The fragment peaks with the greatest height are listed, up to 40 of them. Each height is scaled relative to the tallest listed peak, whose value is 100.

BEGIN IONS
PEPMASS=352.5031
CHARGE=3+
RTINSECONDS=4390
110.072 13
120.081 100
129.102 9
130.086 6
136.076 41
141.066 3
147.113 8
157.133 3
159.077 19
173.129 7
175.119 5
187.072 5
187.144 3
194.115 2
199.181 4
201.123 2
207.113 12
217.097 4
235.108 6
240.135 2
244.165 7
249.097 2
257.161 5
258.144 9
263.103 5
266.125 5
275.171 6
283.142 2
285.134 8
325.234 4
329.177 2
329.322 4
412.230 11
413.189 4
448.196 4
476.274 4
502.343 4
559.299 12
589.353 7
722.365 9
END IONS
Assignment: FDAYFHQK
Certainty: 0.99
Lower-ranked matches: nothing close
Modifications: none
Elemental formula: C51H66N12O13
Calculated monoisotopic mass: 1054.4872 Da
Cleavages seen: 6 of 7
Protein match: Choline kinase alpha (CHKA, P35790)
Protein positions: 445-452
Species: Homo sapiens
Fragment ions: 147.113 is y1 +K, 275.171 is y2 +Q, 412.230 is y3 +H, 559.299 is y4 +F, 722.365 is y5 +Y, 263.103 is b2 +FD, 129.102 is y1-H2O, 130.086 is y1-NH3, 257.161 is y2-H2O, 258.144 is y2-NH3, 235.108 is a2, 159.077 is internal DA-CO, 187.072 is internal DA, 266.125 is internal HQ, 285.134 is internal FH, 448.196 is internal YFH, 110.072 is Imm-H, 120.081 is Imm-F, 136.076 is Imm-Y

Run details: Species: Homo sapiens. Sample details: strain: HEK293T; material: cells; method: Q Exactive, data-dependent MS/MS. The sample was digested using trypsin. Fragmentation | HCD.